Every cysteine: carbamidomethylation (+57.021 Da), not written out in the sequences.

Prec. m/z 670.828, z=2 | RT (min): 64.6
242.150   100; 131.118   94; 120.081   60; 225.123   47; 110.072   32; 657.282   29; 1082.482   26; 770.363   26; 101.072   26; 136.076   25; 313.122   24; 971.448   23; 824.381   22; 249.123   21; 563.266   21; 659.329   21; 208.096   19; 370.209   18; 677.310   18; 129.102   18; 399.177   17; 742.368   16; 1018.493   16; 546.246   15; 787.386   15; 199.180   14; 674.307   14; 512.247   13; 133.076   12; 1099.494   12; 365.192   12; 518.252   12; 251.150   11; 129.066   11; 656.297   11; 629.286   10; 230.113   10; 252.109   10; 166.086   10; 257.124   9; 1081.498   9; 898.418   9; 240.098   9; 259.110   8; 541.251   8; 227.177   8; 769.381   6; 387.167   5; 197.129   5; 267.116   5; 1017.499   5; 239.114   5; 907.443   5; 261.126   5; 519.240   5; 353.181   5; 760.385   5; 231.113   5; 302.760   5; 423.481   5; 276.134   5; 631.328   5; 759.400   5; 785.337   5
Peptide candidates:
1. LQQFFNHIM[Oxidation]F - secure
PTMs: oxidation on M9; Formula: C64H89N15O15S; Calculated mass: 1339.6383 Da; Share of listed intensity explained: 53%; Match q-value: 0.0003; Measured neutral mass: 1339.641 Da; Termini: one end was not made by the enzyme
Fragment annotation: imm Q at 101.072 | imm H at 110.072 | imm F at 120.081 | y1 at 166.086 | b2-NH3 at 225.123 | b2 at 242.150 | y2-CH4SO at 249.123 | int HI at 251.150 | int NH at 252.109 | int QQ at 257.124 | int IM[Oxidation] at 261.126 | int QF at 276.134 | y2 at 313.122 | b3-NH3 at 353.181 | int NHI at 365.192 | b3 at 370.209 | int FNH at 399.177 | int FFNH at 546.246 | y4 at 563.266 | y5 at 677.310 | b6-H2O at 760.385 | y6 at 824.381 | b7-NH3 at 898.418 | y7-CH4SO at 907.443 | y7 at 971.448 | y8-NH3 at 1082.482

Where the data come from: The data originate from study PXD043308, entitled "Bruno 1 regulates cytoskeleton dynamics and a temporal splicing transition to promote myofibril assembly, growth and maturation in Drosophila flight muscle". Sample organism: Drosophila melanogaster. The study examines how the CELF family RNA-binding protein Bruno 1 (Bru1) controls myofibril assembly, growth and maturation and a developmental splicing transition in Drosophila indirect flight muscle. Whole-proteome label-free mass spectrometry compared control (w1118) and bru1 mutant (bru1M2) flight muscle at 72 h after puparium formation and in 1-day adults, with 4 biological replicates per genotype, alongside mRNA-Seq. Experimental condition: material: flight muscle. The digestion used trypsin. MS instrument: Q Exactive HF | fragmentation: HCD.